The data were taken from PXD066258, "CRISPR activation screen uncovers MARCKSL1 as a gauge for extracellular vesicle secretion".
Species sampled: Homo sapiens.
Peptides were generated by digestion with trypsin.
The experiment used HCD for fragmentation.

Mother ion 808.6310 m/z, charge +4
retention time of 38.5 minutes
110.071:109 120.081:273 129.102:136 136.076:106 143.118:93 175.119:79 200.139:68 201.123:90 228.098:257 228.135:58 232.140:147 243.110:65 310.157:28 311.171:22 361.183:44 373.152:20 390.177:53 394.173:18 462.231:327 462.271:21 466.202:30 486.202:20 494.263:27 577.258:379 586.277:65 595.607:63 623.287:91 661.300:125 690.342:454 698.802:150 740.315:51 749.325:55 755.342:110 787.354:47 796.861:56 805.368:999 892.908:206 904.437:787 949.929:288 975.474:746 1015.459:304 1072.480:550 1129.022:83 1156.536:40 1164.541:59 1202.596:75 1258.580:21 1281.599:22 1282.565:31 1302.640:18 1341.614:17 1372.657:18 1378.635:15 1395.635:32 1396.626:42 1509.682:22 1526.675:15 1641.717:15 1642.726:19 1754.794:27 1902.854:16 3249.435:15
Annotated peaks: y7 = 805.368; y8 = 904.437; y9 = 975.474; b20++ = 1072.480; y6 = 690.342; y5 = 577.258; y4 = 462.231; b19++ = 1015.459; Imm-F = 120.081; b3-H2O = 228.098; y2 = 232.140; Imm-H = 110.071; b21++ = 1129.022; y1 = 175.119; y11 = 1202.596; NL-CO internal = 200.139; QN internal = 243.110; b22++ = 1164.541; NL internal = 228.135; FQN internal = 390.177; y7-H2O = 787.354; y3 = 361.183; b14 = 1395.635; b17 = 1754.794; b13 = 1258.580; b15 = 1526.675
Interpretation: GSTPSMSTITHSAHMDIFQNLAVDLDTEGR
Confidence: 99%
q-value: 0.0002 | Protein's organism: Homo sapiens | Order not fixed by the main ion series: G1-A13, D16-I17, F18-Q19